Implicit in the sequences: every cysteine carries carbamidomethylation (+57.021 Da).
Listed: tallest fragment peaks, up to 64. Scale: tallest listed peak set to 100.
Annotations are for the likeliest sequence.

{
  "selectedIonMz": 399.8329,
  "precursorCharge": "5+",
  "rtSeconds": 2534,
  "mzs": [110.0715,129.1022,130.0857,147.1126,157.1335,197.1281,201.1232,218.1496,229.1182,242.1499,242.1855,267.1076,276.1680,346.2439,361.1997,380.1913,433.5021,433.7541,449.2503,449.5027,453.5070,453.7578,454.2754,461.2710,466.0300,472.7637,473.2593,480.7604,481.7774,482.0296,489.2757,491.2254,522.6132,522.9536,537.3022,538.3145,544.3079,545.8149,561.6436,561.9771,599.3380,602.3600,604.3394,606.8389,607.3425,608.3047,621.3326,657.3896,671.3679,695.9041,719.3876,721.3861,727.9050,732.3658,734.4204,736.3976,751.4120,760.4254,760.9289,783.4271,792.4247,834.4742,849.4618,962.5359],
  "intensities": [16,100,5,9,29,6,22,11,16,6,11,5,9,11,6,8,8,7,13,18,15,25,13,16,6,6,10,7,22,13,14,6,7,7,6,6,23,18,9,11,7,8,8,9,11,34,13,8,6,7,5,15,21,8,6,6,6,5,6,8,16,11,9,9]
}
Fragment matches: 110.0715 (immonium H) | 129.1022 (y1-H2O+) | 130.0857 (y1-NH3+) | 147.1126 (y1+) | 157.1335 (a2+) | 201.1232 (y2-NH3+) | 218.1496 (y2+) | 346.2439 (y3+) | 361.1997 (y6++) | 380.1913 (int(IEH)) | 461.2710 (y4+) | 472.7637 (y8-H2O++) | 473.2593 (y8-NH3++) | 481.7774 (y8++) | 538.3145 (y9++) | 544.3079 (y5-CH4SO+) | 561.6436 (y14+++) | 561.9771 (y14+++ M+1) | 604.3394 (y15+++) | 606.8389 (y10++) | 607.3425 (y10++ M+1) | 608.3047 (y5+) | 657.3896 (y6-CH4SO+) | 671.3679 (y11++) | 695.9041 (y12-CH4SO++) | 719.3876 (y12-NH3++) | 721.3861 (y6+) | 727.9050 (y12++) | 760.4254 (y13-CH4SO++) | 760.9289 (y13-CH4SO++ M+1) | 783.4271 (y13-H2O++) | 792.4247 (y13++) | 834.4742 (y7+) | 962.5359 (y8+)
Peptide call: ALKVEIEHLQLLM[+15.9949]DKAK
Reliability: 99%
Modifications: oxidation on M13
Theoretical neutral mass: 1994.1234 Da
Backbone bonds with an ion: 15 of 16
Protein match: Kinesin-like protein KIF6 (KIF6, Q6ZMV9)
Location: 659-675
Species: Homo sapiens
Neutral mass: 1994.128 Da
Residues the ladder does not order: A1-L2

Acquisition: In terms of species, the sample is from Homo sapiens. Digestion: trypsin. Precursors were fragmented using HCD.